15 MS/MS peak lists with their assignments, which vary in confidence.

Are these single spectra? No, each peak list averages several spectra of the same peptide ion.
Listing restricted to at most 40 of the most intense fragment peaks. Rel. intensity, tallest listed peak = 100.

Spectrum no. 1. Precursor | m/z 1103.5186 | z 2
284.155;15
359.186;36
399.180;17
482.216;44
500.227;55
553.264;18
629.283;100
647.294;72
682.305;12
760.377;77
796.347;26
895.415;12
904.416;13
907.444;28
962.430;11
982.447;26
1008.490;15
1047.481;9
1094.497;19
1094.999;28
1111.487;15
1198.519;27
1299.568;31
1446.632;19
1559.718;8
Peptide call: (ac)-AGLDTFLFTSESVNEGHPDK (prob. 99%)
Order not fixed by the main ion series: A1-L3, G16-H17, P18-K20
Peak assignments: 284.155: b3 | 359.186: y3 | 399.180: b4 | 482.216: b5-H2O | 500.227: b5 | 553.264: y5 | 629.283: b6-H2O | 647.294: b6 | 682.305: y6 | 760.377: b7 | 796.347: y7 | 895.415: y8 | 904.416: y16 2+ | 907.444: b8 | 982.447: y9 | 1008.490: b9 | 1094.497: precursor-H2O 2+ | 1094.999: precursor-NH3 2+ | 1111.487: y10 | 1198.519: y11 | 1299.568: y12 | 1446.632: y13 | 1559.718: y14

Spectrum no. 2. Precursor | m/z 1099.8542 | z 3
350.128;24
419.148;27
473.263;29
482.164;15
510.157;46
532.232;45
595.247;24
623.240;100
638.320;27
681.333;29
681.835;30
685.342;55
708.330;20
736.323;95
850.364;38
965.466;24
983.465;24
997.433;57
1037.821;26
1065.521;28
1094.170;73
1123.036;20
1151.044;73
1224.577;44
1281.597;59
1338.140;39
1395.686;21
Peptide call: DAYC(cam)LLNFGDSITTDHISPAGNIHPDSPAAK (prob. 90%)
Order not fixed by the main ion series: D1-A2, G9-I17, S18-H24, P25-D26, S27-K31
Peak assignments: 350.128: b3 | 473.263: y5 | 482.164: a4 | 510.157: b4 | 595.247: a5 | 623.240: b5 | 681.333: y14 2+ | 681.835: y14 2+ iso1 | 685.342: y7 | 708.330: a6 | 736.323: b6 | 850.364: b7 | 983.465: y28 3+ | 997.433: b8 | 1037.821: y29 3+ | 1094.170: precursor-NH3 3+ | 1151.044: y23 2+ | 1224.577: y24 2+ | 1281.597: y25 2+ | 1338.140: y26 2+

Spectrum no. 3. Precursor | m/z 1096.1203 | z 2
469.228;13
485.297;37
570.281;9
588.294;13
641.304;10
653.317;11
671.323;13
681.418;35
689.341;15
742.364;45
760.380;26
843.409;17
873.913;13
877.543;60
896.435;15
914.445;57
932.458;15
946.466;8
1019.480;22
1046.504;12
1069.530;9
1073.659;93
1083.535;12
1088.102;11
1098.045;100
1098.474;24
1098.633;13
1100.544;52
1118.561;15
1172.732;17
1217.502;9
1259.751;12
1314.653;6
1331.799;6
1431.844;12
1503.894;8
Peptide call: ATATATATATASVPVPVPVPAGIK (prob. 90%)
Order not fixed by the main ion series: A1-A7, T10-A11, P14-V15, P16-V17, P18-V19, P20-K24
Peak assignments: 485.297: y5 | 570.281: b7-H2O | 588.294: b7 | 671.323: b8-H2O | 681.418: y7 | 689.341: b8 | 742.364: b9-H2O | 760.380: b9 | 843.409: b10-H2O | 877.543: y9 | 914.445: b11-H2O | 932.458: b11 | 1019.480: b12 | 1073.659: y11 | 1100.544: b13-H2O | 1118.561: b13 | 1172.732: y12 | 1259.751: y13 | 1314.653: b15 | 1431.844: y15

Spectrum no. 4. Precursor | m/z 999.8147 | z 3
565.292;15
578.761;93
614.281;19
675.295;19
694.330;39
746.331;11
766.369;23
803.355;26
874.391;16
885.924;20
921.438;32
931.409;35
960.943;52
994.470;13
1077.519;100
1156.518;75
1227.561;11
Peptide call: AVVEAAAADHAAPPLQEEAPGAGAGAGADAGER (prob. 90%)
Order not fixed by the main ion series: A1-A12, P13-E18, P20-A22, G27-R33
Peak assignments: 565.292: internal PPLQE | 578.761: y14 2+ | 614.281: y15 2+ | 675.295: y7 | 694.330: internal PPLQEE | 746.331: y8 | 803.355: y9 | 874.391: y10 | 885.924: b18 2+ | 921.438: b19 2+ | 931.409: y11 | 960.943: y21 2+ | 1077.519: b12 | 1156.518: y14 | 1227.561: y15

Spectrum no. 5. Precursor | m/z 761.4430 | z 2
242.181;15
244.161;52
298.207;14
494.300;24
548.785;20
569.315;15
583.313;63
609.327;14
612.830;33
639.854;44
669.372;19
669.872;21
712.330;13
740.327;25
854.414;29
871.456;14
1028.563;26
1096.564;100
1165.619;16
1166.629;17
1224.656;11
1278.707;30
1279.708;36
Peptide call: AIIKPQYVDHIPK (prob. 99%)
Order not fixed by the main ion series: A1-I2, P5-Q6, Y7-V8, P12-K13
Peak assignments: 242.181: internal IK | 244.161: y2 | 298.207: b3 | 494.300: y4 | 548.785: y9 2+ | 583.313: b10 2+ | 609.327: y5 | 612.830: y10 2+ | 639.854: b11 2+ | 669.372: y11 2+ | 669.872: y11 2+ iso1 | 740.327: internal PQYVDH | 871.456: y7 | 1028.563: b9 | 1096.564: y9 | 1165.619: b10 | 1166.629: b10 iso1 | 1224.656: y10 | 1278.707: b11 | 1279.708: b11 iso1

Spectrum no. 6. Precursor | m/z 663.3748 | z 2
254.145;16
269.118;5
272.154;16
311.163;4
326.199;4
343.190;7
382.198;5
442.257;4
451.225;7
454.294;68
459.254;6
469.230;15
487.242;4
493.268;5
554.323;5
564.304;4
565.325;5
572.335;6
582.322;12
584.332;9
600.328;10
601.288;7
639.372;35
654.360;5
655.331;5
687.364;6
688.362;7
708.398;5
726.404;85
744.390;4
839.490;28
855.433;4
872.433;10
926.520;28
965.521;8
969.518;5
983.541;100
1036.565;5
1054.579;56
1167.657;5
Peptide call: ASIAGSISGQPPLK (prob. 99%)
Order not fixed by the main ion series: A1-S2, P11-K14
Peak assignments: 254.145: b3-H2O | 272.154: b3 | 343.190: b4 | 382.198: b5-H2O | 454.294: y4 | 459.254: a6 | 469.230: b6-H2O | 487.242: b6 | 565.325: y5-NH3 | 572.335: a7 | 582.322: b7-H2O | 584.332: y12 2+ | 600.328: b7 | 639.372: y6 | 654.360: precursor-H2O 2+ | 687.364: b8 | 708.398: y7-H2O | 726.404: y7 | 744.390: b9 | 839.490: y8 | 872.433: b10 | 926.520: y9 | 965.521: y10-H2O | 983.541: y10 | 1036.565: y11-H2O | 1054.579: y11 | 1167.657: y12

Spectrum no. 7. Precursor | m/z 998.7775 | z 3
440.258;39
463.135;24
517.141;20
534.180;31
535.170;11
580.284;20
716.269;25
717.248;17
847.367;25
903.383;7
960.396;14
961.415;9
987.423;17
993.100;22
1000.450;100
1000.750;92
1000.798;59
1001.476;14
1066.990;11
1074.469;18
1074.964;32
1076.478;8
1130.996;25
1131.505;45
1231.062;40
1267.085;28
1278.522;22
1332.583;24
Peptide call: C(cam)GNMASILEVDDC(cam)NSHTFIQFDPAPR (prob. 60%)
Peak assignments: 440.258: y4 | 463.135: b4 | 517.141: b5-NH3 | 534.180: b5 | 716.269: b7-H2O | 717.248: b7-NH3 | 847.367: b8 | 960.396: y16 2+ | 993.100: precursor-NH3 3+ | 1074.469: y18 2+ | 1074.964: y18 2+ iso1 | 1130.996: y19 2+ | 1131.505: y19 2+ iso1 | 1231.062: y21 2+

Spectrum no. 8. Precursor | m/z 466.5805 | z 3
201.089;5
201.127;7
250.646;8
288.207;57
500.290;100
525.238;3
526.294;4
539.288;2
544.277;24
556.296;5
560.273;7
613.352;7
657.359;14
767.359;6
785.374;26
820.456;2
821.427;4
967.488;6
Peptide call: AEIELGDGLPDIR (prob. 90%)
Order not fixed by the main ion series: A1-E2, I3-L5, G6-G8, P10-D11, I12-R13
Peak assignments: 201.089: b2 | 250.646: y4 2+ | 288.207: y2 | 500.290: y4 | 556.296: b5 | 613.352: y5 | 767.359: b8-H2O | 785.374: b8

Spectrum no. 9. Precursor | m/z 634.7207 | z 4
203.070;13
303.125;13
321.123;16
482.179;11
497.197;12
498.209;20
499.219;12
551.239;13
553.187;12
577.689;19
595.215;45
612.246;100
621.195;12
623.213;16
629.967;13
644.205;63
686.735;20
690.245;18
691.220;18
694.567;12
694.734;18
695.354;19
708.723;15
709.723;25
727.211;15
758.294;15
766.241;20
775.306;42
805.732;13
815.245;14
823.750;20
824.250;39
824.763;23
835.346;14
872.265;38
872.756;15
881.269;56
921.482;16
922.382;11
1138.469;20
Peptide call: DNHGEHHDDDDEDDDYNYC(cam)R (prob. 90%)
Order not fixed by the main ion series: D1-E5, H7-D11, Y18-R20
Peak assignments: 498.209: y3 | 499.219: y3 iso1 | 553.187: b5 | 577.689: b10-H2O 2+ | 595.215: y4-NH3 | 612.246: y4 | 644.205: b11 2+ | 690.245: b6 | 708.723: b12 2+ | 758.294: y5-NH3 | 766.241: b13 2+ | 775.306: y5 | 815.245: b14-NH3 2+ | 823.750: b14 2+ | 872.265: b15-H2O 2+ | 872.756: b15-NH3 2+ | 881.269: b15 2+

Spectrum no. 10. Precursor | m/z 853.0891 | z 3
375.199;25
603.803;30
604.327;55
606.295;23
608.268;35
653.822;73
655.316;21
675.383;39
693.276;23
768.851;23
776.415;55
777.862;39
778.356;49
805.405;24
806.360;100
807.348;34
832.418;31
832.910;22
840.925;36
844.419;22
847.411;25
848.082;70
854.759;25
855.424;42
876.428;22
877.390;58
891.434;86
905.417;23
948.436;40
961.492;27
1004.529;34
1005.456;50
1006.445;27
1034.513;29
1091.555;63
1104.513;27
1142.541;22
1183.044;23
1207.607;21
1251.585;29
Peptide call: AN(deam)ASQYGLAAGVFTNSLDTANTLTR (prob. 75%) or ANASQ(deam)YGLAAGVFTNSLDTANTLTR (prob. 25%)
These differ only in where the modification sits.
Peak assignments under the best match: 375.199: internal AGVF | 604.327: y5 | 653.822: y12 2+ | 675.383: y6 | 693.276: b7 | 776.415: y7 | 778.356: a8 | 805.405: y15 2+ | 806.360: b8 | 832.418: y16-NH3 2+ | 832.910: y16-NH3 2+ iso1 | 840.925: y16 2+ | 847.411: precursor-NH3 3+ | 876.428: y17 2+ | 877.390: b9 | 891.434: y8 | 948.436: b10 | 961.492: y19 2+ | 1004.529: y9 | 1005.456: b11 | 1006.445: b11 iso1 | 1034.513: y20-NH3 2+ | 1091.555: y10 | 1104.513: b12 | 1251.585: b13

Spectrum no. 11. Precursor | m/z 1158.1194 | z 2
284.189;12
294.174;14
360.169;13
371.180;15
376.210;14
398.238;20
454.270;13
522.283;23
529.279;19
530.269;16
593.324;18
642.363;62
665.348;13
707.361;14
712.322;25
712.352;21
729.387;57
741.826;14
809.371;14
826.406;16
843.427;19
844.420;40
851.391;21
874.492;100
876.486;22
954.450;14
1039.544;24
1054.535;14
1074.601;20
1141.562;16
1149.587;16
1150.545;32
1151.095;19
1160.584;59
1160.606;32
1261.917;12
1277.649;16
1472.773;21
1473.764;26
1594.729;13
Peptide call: ALVNMISNPVN(deam)STVPIAAEVFK (prob. 95%)
Order not fixed by the main ion series: A1-V3, P9-V10, N11-S12, T13-V14, P15-A17, E19-V20, F21-K22
Peak assignments: 284.189: b3 | 294.174: y2 | 376.210: y3-NH3 | 398.238: b4 | 522.283: y4 | 529.279: b5 | 593.324: y5 | 642.363: b6 | 712.352: b7-NH3 | 729.387: b7 | 826.406: b8-NH3 | 843.427: b8 | 874.492: y8 | 1039.544: b10 | 1074.601: y10 | 1149.587: precursor-NH3 2+ | 1472.773: y14 | 1473.764: y14 iso1

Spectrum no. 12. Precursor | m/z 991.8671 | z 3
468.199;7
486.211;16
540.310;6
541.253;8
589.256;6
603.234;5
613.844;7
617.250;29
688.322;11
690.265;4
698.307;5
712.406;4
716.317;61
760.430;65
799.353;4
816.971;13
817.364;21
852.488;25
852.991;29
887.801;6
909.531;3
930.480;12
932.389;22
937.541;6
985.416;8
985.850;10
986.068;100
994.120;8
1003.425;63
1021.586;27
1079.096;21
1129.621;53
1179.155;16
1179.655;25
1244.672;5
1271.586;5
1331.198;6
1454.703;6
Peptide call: ALEGDMVTDAPGIALPPVFGAPIRPDVVR (prob. 90%)
Order not fixed by the main ion series: A1-L2, E3-D5, G12-I13, P16-V18, G20-R29
Peak assignments: 468.199: b5-H2O | 486.211: b5 | 540.310: y10 2+ | 589.256: a6 | 613.844: y11 2+ | 617.250: b6 | 688.322: a7 | 698.307: b7-H2O | 716.317: b7 | 760.430: y14 2+ | 799.353: b8-H2O | 816.971: y15 2+ | 817.364: b8 | 852.488: y16 2+ | 852.991: y16 2+ iso1 | 930.480: y27 3+ | 932.389: b9 | 937.541: y18 2+ | 985.416: b10-H2O | 985.850: precursor-H2O 3+ | 986.068: y19 2+ | 1003.425: b10 | 1021.586: y20 2+ | 1079.096: y21 2+ | 1129.621: y22 2+ | 1179.155: y23 2+ | 1179.655: y23 2+ iso1 | 1244.672: y24 2+ | 1454.703: b15

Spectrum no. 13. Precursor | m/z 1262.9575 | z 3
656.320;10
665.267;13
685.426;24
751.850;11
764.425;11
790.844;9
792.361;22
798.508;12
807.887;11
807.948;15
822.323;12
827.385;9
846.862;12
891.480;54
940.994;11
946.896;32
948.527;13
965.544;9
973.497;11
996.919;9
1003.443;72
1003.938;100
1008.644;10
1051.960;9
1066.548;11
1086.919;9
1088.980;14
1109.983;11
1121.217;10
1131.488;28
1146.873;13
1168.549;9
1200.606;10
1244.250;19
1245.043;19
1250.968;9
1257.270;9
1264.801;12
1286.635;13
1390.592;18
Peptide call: DFC(cam)QLKPYYMDTC(cam)GIIPASPEEYPILGLNLLR (prob. 90%)
Order not fixed by the main ion series: D1-K6, P7-Y9, M10-I15, A18-Y23, P24-I25, G27-R32
Peak assignments: 685.426: y6 | 792.361: b6 | 798.508: y7 | 891.480: y16 2+ | 946.896: b15 2+ | 1003.443: b16 2+ | 1003.938: b16 2+ iso1 | 1008.644: y9 | 1051.960: b17 2+ | 1257.270: precursor-NH3 3+ | 1286.635: y23 2+

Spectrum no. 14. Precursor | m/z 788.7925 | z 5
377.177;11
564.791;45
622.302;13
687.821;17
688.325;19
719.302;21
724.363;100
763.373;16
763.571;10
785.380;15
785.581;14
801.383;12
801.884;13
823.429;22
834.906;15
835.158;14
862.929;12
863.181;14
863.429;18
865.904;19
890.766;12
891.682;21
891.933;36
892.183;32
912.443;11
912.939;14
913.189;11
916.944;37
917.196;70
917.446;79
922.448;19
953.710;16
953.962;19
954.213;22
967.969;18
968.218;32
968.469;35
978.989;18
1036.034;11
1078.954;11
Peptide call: AGFTDLSTVHELPYDHSILLENLMDPAHVPISHDR (prob. 90%)
Order not fixed by the main ion series: A1-T4, D5-I18, N22-L23, P26-H28, P30-R35
Peak assignments: 377.177: b4 | 564.791: y10 2+ | 622.302: y11 2+ | 687.821: y12 2+ | 688.325: y12 2+ iso1 | 724.363: y6 | 785.380: precursor-NH3 5+ | 785.581: precursor-NH3 5+ iso1 | 801.383: y14 2+ | 801.884: y14 2+ iso1 | 823.429: y7 | 865.904: y15 2+ | 922.448: y16 2+ | 978.989: y17 2+

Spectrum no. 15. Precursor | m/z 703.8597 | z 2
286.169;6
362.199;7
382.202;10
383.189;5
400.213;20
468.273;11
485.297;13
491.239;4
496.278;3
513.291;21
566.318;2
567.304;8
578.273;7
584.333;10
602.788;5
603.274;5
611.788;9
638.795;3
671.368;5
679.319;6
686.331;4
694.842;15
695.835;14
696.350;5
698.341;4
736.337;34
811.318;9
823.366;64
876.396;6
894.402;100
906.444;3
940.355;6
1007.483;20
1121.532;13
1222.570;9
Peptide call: ALTNIASGTSENTK (prob. 99%)
Order not fixed by the main ion series: A1-L2, N12-K14
Peak assignments: 286.169: b3 | 362.199: y3 | 382.202: b4-H2O | 383.189: b4-NH3 | 400.213: b4 | 485.297: a5 | 491.239: y4 | 513.291: b5 | 566.318: b6-H2O | 567.304: b6-NH3 | 578.273: y5 | 584.333: b6 | 602.788: y12-H2O 2+ | 603.274: y12-NH3 2+ | 611.788: y12 2+ | 671.368: b7 | 679.319: y6 | 694.842: precursor-H2O 2+ | 736.337: y7 | 823.366: y8 | 876.396: y9-H2O | 894.402: y9 | 1007.483: y10 | 1121.532: y11 | 1222.570: y12

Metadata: Sample origin: Zea mays. Which fragmentation method? CID.